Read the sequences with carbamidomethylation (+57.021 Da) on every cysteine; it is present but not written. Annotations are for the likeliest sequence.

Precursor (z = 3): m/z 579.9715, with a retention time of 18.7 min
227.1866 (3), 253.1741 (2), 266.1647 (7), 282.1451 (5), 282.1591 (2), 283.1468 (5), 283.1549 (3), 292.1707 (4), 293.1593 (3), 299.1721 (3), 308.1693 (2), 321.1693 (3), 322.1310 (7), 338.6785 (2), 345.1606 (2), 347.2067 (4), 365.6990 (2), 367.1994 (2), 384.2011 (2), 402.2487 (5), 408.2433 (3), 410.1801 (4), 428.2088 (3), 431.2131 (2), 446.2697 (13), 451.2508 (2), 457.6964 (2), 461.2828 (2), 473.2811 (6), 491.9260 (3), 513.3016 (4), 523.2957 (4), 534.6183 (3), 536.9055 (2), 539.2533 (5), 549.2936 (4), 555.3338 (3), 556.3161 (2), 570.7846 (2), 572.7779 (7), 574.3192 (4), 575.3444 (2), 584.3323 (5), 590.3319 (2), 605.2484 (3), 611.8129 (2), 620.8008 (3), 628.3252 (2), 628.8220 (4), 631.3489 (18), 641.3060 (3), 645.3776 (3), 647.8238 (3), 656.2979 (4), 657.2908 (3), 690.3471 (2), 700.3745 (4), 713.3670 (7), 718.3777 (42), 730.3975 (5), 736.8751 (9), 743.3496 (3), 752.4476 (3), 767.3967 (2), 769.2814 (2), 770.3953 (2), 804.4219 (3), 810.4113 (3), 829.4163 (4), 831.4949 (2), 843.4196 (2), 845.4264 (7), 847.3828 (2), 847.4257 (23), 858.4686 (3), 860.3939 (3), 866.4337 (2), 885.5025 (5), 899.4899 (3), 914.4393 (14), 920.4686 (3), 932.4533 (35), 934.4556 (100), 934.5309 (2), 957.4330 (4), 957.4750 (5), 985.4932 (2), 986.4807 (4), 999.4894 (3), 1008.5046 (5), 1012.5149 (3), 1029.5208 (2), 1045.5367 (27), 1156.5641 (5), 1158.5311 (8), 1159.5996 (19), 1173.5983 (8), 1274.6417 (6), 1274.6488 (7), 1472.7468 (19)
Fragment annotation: y3 +ATR at 347.21, y4 +V at 446.27, y5^2 +H at 292.17, y6 +F at 730.40, y6^2 at 365.70, y7 +D at 845.43, y8 +S at 932.45, y9 +I at 1045.54, y10 +Q at 1173.60, y11 +T at 1274.65, y13 +PT at 1472.75, y13^2 at 736.88, b2 +HK at 266.16, b5^2 +PTT at 283.15, b9 at 1008.50, y6-NH3 at 713.37, y8-H2O at 914.44, y10-NH3 at 1156.56, y11-H2O^2 at 628.82, b6-NH3^2 at 338.68, b11-H2O at 1274.64, int(HVA) at 308.17, int(FHV) at 384.20, int(PTTQIS) at 628.33
Matches:
  HKPTTQISDFHVATR (prob. 0.99)
Calculated mass: 1736.8958 Da | Error: -1.8 ppm | Share of listed intensity explained: 32% | Cleavages seen: 10 of 14 | Source protein: Beta-galactosidase (lacZ, P00722) | Precursor neutral mass: 1736.893 Da

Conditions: The study covers Saccharomyces cerevisiae and Escherichia coli str. K-12 substr. W3110. The enzyme used for digestion was trypsin. The instrument was Bruker Daltonics timsTOF series.